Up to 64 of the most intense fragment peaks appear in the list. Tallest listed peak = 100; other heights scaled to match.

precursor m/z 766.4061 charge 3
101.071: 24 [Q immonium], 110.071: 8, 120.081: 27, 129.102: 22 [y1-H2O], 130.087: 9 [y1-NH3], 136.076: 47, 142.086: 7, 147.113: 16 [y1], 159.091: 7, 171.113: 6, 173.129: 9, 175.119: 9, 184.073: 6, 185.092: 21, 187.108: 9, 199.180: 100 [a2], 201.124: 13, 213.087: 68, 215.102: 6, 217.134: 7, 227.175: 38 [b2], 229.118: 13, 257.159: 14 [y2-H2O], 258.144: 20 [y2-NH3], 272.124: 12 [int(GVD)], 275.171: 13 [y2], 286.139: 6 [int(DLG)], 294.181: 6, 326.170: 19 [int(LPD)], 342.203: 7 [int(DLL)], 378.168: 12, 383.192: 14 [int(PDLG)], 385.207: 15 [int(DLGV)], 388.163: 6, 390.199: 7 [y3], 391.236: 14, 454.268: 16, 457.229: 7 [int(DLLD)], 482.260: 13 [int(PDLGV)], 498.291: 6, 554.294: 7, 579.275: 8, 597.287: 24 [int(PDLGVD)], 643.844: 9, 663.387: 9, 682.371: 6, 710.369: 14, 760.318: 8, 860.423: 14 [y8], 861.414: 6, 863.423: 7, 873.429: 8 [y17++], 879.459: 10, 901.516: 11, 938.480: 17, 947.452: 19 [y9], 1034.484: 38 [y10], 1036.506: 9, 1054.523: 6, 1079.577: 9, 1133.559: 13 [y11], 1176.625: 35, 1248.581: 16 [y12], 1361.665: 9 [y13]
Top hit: ILPDLGVDLLDVSSGGNNKDQK
Assignment confidence: 99%
Alternatives: none close
Modifications: none; Calculated monoisotopic mass: 2296.1911 Da; Precursor error: +2.4 ppm; Matched intensity: 50%; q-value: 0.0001; Source protein: NADPH dehydrogenase (mig-2, Q7SF03); Observed mass: 2296.196 Da

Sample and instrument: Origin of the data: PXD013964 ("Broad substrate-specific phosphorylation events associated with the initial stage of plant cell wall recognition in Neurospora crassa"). Taxonomy: Neurospora crassa. Experimental condition: strain: FGSC 2489; genotype: wild type; medium: Vogel's salts, pre-grown on 2% sucrose; treatment: glucomannodextrins; dose: 2 mM; time: 2 minute. Enzyme used for proteolysis: trypsin. The spectra were recorded on Q Exactive.